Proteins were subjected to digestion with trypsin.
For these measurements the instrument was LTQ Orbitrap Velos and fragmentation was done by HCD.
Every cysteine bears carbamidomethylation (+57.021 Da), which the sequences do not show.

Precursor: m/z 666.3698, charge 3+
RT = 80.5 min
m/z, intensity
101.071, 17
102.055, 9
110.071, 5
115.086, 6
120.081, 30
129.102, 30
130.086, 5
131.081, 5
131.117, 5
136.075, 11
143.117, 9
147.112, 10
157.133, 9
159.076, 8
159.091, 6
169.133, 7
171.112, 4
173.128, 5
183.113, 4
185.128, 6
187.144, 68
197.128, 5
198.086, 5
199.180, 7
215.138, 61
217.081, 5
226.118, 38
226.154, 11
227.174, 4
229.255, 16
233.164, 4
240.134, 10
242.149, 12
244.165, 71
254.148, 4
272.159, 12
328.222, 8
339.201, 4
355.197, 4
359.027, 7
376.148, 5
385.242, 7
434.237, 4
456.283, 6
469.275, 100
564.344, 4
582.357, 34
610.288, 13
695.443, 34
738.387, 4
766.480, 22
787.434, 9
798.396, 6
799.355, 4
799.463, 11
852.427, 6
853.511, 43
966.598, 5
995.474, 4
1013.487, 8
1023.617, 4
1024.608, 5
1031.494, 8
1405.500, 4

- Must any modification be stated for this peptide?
  None to report.

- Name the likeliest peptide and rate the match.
  TILQGSSEGTGLSALLPQPK
Est. probability: 0.99
Not ruled out: n/a

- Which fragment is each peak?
  101.071 → Q immonium
102.055 → E immonium
129.102 → y1-18
130.086 → y1-17
131.081 → internal-GT-28
143.117 → internal-GL-28
147.112 → y1
157.133 → internal-AL-28
159.076 → internal-GT
171.112 → internal-GL
185.128 → internal-AL
187.144 → a2
197.128 → b2-18
199.180 → internal-IL-28
215.138 → b2
217.081 → internal-SE
226.118 → internal-PQ
226.154 → y2-18
227.174 → internal-IL
242.149 → internal-LQ
244.165 → y2
254.148 → internal-TGL-18
272.159 → internal-TGL
328.222 → b3
339.201 → internal-LPQ
355.197 → y3-17
385.242 → internal-LSAL
456.283 → b4
469.275 → y4
582.357 → y5
695.443 → y6
766.480 → y7
798.396 → b8-18
853.511 → y8
966.598 → y9
1013.487 → b11-18
1023.617 → y10
1031.494 → b11